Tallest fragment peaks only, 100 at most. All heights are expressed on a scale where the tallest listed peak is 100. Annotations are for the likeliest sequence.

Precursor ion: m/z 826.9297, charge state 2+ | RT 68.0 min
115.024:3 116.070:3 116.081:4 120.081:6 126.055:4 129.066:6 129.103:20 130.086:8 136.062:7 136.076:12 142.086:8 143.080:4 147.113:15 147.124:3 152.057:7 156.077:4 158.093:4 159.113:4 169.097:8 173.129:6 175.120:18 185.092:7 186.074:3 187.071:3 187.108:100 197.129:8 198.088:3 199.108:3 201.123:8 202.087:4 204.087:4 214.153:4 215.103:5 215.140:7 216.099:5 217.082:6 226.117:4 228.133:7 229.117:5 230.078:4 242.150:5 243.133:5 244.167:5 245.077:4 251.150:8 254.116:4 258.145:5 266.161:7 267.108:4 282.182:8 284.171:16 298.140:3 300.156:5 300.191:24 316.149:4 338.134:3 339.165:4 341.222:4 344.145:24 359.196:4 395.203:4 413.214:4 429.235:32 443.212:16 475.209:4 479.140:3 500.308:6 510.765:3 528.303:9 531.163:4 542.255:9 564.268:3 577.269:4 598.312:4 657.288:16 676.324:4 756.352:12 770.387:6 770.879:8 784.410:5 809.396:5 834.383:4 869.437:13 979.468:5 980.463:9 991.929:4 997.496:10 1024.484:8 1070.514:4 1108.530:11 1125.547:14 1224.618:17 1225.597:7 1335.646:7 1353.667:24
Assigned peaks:
y1 +K 147.11
y2 +H 284.17
y3 +E 413.21
y4 +E 542.26
y5 +D 657.29
y6 +V 756.35
y7 +L 869.44
y8 +Q 997.50
y9 +Q 1125.55
y10 +V 1224.62
y11 +E 1353.67
y12++ +K(cm) 770.39
b2 +IK(cm) 300.19
b3 +E 429.24
b4 +V 528.30
y1-H2O 129.10
y1-NH3 130.09
y2-H2O 266.16
y3-H2O 395.20
y8-NH3 980.46
y9-NH3 1108.53
y11-H2O 1335.65
b2-H2O 282.18
a4 500.31
internal VDE 344.15
What it could be:
1) IK(cm)EVQQLVDEEHK (0.75)

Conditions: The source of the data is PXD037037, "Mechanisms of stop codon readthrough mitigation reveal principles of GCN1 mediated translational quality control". The study covers Caenorhabditis elegans and Homo sapiens. Digestion of the proteins employed trypsin. The instrument was Q Exactive HF, and the fragmentation method was HCD.